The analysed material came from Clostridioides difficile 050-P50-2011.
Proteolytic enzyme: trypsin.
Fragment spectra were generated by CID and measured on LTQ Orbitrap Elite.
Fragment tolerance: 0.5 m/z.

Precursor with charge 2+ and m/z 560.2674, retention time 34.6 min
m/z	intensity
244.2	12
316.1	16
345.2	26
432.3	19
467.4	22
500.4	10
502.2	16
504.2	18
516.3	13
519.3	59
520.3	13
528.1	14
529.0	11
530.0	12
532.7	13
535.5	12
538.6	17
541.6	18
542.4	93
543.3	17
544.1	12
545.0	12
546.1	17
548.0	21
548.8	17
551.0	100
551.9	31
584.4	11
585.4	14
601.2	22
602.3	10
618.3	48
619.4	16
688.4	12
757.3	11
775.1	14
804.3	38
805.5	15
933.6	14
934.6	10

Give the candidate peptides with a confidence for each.
GEEWVSSTPK
Match confidence: almost certain, 99%

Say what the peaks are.
  244.2 y2
  316.1 b3
  345.2 y3
  432.3 y4
  467.4 y8++
  502.2 b4
  519.3 y5
  520.3 y5 13C
  551.0 p-H2O++
  601.2 b5
  602.3 b5 13C
  618.3 y6
  619.4 y6 13C
  688.4 b6
  757.3 b7-H2O
  804.3 y7
  805.5 y7 13C

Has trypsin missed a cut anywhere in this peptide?
Count: 0.